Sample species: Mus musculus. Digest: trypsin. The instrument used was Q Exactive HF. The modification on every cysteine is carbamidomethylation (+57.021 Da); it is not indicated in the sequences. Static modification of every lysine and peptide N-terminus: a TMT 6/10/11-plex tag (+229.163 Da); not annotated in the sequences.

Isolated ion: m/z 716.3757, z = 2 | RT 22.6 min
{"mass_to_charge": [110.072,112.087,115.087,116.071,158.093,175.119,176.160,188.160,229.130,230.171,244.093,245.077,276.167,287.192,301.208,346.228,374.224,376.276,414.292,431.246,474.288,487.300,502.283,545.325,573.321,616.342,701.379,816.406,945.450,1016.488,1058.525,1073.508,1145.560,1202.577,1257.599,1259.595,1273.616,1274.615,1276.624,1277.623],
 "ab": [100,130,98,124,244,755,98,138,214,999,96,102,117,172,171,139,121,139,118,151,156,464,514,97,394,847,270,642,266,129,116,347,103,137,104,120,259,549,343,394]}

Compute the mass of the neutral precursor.
Neutral mass: 1430.737 Da; formula: (m/z − 1.00728) × 2.

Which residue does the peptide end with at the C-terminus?
Arginine, symbol R.

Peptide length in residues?
Residue count: 13.

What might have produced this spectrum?
GSGAAQDEAGLAR (confidence 99%)

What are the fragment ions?
* 230.171 = tag ion
* 616.342 = y6+
* 175.119 = y1+
* 816.406 = b7+
* 502.283 = b4+
* 487.300 = y5+
* 573.321 = b5+
* 1073.508 = b10+
* 701.379 = b6+
* 945.450 = b8+
* 158.093 = y1-NH3+
* 229.130 = y2-NH3+
* 287.192 = b1+
* 474.288 = a4+
* 431.246 = b3+
* 346.228 = a2+
* 112.087 = imm(R-NH3)
* 1016.488 = b9+
* 374.224 = b2+
* 1058.525 = y11+
* 1145.560 = y12+
* 245.077 = int DE
* 545.325 = a5+
* 244.093 = int QD